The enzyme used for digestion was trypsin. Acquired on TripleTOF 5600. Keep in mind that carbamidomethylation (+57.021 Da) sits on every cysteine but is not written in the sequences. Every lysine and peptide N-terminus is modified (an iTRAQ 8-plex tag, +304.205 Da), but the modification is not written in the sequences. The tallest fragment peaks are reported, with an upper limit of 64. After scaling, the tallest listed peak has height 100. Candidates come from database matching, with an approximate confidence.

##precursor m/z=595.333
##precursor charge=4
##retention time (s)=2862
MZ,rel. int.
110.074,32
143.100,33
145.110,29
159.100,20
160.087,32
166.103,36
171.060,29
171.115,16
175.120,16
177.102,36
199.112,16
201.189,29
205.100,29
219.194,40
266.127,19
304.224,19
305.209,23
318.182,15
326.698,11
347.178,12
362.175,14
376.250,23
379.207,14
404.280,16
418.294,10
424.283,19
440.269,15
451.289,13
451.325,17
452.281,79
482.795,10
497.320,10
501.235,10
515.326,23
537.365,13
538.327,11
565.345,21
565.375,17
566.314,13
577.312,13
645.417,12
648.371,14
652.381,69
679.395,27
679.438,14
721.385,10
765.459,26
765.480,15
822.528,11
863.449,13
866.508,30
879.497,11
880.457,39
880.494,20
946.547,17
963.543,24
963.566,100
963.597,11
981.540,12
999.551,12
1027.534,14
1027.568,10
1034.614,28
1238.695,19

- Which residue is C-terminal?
  It is arginine (R).

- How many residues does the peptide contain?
  Length: 19 residues.

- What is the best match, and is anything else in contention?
  FLNSGGFIGFAPTIHQIVR
Match confidence: 99%

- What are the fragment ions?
  175.12 [y1]; 515.33 [y4]; 652.38 [y5]; 326.70 [y5++]; 765.48 [y6]; 866.51 [y7]; 963.57 [y8]; 1034.61 [y9]; 1238.70 [y11]; 452.28 [b1]; 565.38 [b2]; 679.40 [b3]; 880.49 [b6]; 1027.57 [b7]; 497.32 [y4-H2O]; 318.18 [y5-NH3++]; 946.55 [y8-NH3]; 863.45 [b6-NH3]; 424.28 [a1]; 537.37 [a2]; 999.55 [a7]; 171.12 [internal IG]; 266.13 [internal HQ]; 379.21 [internal IHQ]; 577.31 [internal PTIHQ]; 110.07 [H immonium]

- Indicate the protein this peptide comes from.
  Multifunctional procollagen lysine hydroxylase and glycosyltransferase LH3 (Plod3, Q9R0E1), residues 166 to 184.

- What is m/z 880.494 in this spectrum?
  Assignment for m/z 880.494: b6, i.e. the first 6 residues (FLNSGG), charge 1+.

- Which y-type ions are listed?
  y1, y4, y5, y6, y7, y8, y9 and y11.